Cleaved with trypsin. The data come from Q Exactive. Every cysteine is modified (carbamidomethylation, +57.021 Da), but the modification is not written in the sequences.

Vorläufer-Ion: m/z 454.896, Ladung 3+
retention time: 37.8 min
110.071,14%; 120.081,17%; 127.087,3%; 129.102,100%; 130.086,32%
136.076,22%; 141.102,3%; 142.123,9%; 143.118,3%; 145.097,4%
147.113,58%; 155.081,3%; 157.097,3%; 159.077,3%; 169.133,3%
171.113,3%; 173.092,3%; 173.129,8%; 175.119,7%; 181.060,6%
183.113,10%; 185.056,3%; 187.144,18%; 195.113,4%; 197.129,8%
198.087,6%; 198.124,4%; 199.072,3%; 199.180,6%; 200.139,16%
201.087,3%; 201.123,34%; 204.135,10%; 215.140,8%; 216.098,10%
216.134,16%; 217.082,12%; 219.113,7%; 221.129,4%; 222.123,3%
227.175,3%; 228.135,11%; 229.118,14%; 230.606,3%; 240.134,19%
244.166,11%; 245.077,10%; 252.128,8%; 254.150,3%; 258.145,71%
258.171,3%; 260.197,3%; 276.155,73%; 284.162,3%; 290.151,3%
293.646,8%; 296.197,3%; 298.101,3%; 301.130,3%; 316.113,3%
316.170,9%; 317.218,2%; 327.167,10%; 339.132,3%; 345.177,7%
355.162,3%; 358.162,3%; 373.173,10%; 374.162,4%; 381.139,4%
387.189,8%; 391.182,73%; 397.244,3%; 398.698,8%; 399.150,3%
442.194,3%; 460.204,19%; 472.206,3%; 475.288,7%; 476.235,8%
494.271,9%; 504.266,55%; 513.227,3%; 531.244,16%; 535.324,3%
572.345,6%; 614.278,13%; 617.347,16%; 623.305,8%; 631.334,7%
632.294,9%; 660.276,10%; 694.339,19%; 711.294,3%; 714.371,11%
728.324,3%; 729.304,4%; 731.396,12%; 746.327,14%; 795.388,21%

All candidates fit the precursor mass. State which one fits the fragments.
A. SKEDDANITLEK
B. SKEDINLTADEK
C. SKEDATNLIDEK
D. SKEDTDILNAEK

Choice C, SKEDATNLIDEK. For the b and y ions, the match counts are 7 for A, 8 for B, 14 for C and 7 for D.

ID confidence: secure
Assigned peaks:
m/z 129.10: y1-H2O
m/z 130.09: y1-NH3
m/z 147.11: y1
m/z 173.09: b3++
m/z 198.09: internal TN-H2O
m/z 198.12: b2-H2O
m/z 199.18: internal LI-CO
m/z 200.14: internal NL-CO
m/z 201.12: internal ID-CO
m/z 216.10: internal TN
m/z 216.13: b2
m/z 217.08: internal ED-CO
m/z 227.18: internal LI
m/z 228.14: internal NL
m/z 229.12: internal ID
m/z 230.61: b4++
m/z 245.08: internal ED
m/z 258.15: y2-H2O
m/z 276.16: y2
m/z 298.10: internal EDA-H2O
m/z 316.11: internal EDA
m/z 327.17: b3-H2O
m/z 345.18: b3
m/z 358.16: internal IDE
m/z 373.17: y3-H2O
m/z 391.18: y3
m/z 442.19: b4-H2O
m/z 460.20: b4
m/z 504.27: y4
m/z 513.23: b5-H2O
m/z 531.24: b5
m/z 614.28: b6-H2O
m/z 617.35: y5
m/z 632.29: b6
m/z 714.37: y6-NH3
m/z 728.32: b7-H2O
m/z 729.30: b7-NH3
m/z 731.40: y6
m/z 746.33: b7